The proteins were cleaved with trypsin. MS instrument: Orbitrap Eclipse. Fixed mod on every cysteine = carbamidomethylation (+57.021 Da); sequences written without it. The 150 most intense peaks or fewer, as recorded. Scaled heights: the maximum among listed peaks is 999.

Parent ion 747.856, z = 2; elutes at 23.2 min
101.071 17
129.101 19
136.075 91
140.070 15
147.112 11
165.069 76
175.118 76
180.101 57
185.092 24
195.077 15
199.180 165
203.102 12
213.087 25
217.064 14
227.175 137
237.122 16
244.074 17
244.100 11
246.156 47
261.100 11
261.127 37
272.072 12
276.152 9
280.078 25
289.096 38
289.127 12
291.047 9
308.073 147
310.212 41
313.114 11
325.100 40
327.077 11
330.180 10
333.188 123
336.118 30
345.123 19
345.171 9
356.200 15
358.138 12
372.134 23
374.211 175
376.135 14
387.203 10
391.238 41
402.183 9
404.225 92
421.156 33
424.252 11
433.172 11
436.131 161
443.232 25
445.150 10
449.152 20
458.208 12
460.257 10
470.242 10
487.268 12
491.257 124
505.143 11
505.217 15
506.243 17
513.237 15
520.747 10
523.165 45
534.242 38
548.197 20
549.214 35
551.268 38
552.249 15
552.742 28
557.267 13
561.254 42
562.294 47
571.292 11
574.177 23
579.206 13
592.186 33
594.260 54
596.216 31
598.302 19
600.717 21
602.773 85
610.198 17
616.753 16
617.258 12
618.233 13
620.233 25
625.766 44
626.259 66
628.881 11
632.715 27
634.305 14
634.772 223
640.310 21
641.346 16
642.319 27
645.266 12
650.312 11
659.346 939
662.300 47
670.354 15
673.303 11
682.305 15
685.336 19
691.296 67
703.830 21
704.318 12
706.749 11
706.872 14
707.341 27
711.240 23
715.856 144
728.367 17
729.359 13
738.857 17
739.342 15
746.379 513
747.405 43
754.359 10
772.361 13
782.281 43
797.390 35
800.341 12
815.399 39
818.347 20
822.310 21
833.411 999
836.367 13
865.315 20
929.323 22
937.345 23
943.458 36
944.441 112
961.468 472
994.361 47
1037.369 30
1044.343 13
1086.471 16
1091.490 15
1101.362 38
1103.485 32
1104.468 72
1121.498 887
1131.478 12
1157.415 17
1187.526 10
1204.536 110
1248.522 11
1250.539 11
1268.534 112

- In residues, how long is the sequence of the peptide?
  Number of residues: 14.

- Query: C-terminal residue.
  Arginine, i.e. R.

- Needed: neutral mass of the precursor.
  Neutral mass = 2 × (m/z − 1.00728) = 1493.697 Da.

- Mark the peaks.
  Q immonium 101.071 | y1 175.118 | int SP 185.092 | a2 199.180 | b2 227.175 | y2 246.156 | int CQ-CO 261.100 | int LM(+15.99) 261.127 | int M(+15.99)C-CO 280.078 | int CQ 289.096 | int M(+15.99)C 308.073 | b3-CH4SO 310.212 | y7^2+ 330.180 | y3 333.188 | b3-H2O 356.200 | b3 374.211 | y4 404.225 | int LM(+15.99)C 421.156 | int M(+15.99)CQ 436.131 | b4-CH4SO 470.242 | y5 491.257 | a4 506.243 | int M(+15.99)CQS 523.165 | b4 534.242 | int LM(+15.99)CQ 549.214 | y11-H2O^2+ 552.249 | y11-NH3^2+ 552.742 | y11^2+ 561.254 | y6 562.294 | b5-CH4SO 598.302 | y12-CH4SO^2+ 602.773 | y12-H2O^2+ 625.766 | y12-NH3^2+ 626.259 | a5 634.305 | y12^2+ 634.772 | y7-NH3 642.319 | y7 659.346 | b5 662.300 | y13-H2O^2+ 682.305 | b6-CH4SO 685.336 | parent-CH4SO^2+ 715.856 | y8-H2O 728.367 | y8-NH3 729.359 | parent-NH3^2+ 739.342 | b7-CH4SO 772.361 | y9-H2O 815.399 | b7-H2O 818.347 | y9 833.411 | b7 836.367 | y10-H2O 943.458 | y10-NH3 944.441 | y10 961.468 | b10 1091.490 | y11-H2O 1103.485 | y11-NH3 1104.468 | y11 1121.498 | y12-CH4SO 1204.536 | y12 1268.534

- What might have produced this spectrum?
  LLM(+15.99)CQSSPASASAR - 99%

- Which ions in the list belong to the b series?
  b2, b3, b4, b5, b7 and b10.

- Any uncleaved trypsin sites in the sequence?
  None were missed.